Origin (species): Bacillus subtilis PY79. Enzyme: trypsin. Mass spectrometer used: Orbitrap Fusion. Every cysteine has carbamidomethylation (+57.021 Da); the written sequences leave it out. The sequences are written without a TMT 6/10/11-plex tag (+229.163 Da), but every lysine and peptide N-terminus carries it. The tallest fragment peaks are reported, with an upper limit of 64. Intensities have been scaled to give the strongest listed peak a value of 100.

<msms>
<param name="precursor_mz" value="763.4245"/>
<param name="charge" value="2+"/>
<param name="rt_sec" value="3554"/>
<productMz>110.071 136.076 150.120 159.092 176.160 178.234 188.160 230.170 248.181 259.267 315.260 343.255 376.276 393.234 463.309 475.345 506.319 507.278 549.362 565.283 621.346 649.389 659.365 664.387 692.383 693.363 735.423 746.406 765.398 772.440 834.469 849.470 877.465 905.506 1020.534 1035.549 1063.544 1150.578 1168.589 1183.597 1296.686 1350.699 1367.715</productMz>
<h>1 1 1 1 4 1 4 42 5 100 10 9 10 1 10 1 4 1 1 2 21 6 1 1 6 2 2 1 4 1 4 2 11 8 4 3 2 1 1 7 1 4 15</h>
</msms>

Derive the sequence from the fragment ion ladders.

For precursor m/z 763.4245 and charge 2+: neutral mass 1524.834 Da.

With water plus a proton (19.018) as the starting point, the y ladder from the C-terminus reads:
y1 376.276: +357.258 = K(+229.16)
y2 463.309: +87.033 = S
y3 649.389: +186.080 = W
y5 834.469: +185.080 = a mass that would fit A + N, or G + Q
y6 905.506: +71.037 = A
y7 1020.534: +115.028 = D
y8 1183.597: +163.063 = Y
Last y -> MH+ (whole peptide): 342.24 = L/I with the terminal +229.16

The b series is read from the N-terminus and starts from a proton (1.007):
b1 343.255: +342.248 = L/I with the terminal +229.16
b2 506.319: +163.064 = Y
b3 621.346: +115.027 = D
b4 692.383: +71.037 = A
b6 877.465: +185.082 = a mass that would fit A + N, or G + Q
b7 1063.544: +186.079 = W
b8 1150.578: +87.034 = S
End of the b ladder to MH+ - H2O: 357.25 = K(+229.16)

So far the sequence reads LYDA<gap 185.082>WSK, with masses in place of the unread parts. Any L could be I.

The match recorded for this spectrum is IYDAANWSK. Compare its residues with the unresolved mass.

AN weighs 185.080, for the gap of 185.082.
The whole peptide comes to 1524.834 Da, against 1524.834 measured.

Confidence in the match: 0.99
Fragment ions: 376.276 [y1]; 463.309 [y2]; 649.389 [y3]; 834.469 [y5]; 905.506 [y6]; 1020.534 [y7]; 1183.597 [y8]; 343.255 [b1]; 506.319 [b2]; 621.346 [b3]; 692.383 [b4]; 877.465 [b6]; 1063.544 [b7]; 1150.578 [b8]; 746.406 [y4-NH3]; 315.260 [a1]; 664.387 [a4]; 849.470 [a6]; 1035.549 [a7]; 136.076 [Imm-Y]; 159.092 [Imm-W]; 230.170 [whole tag]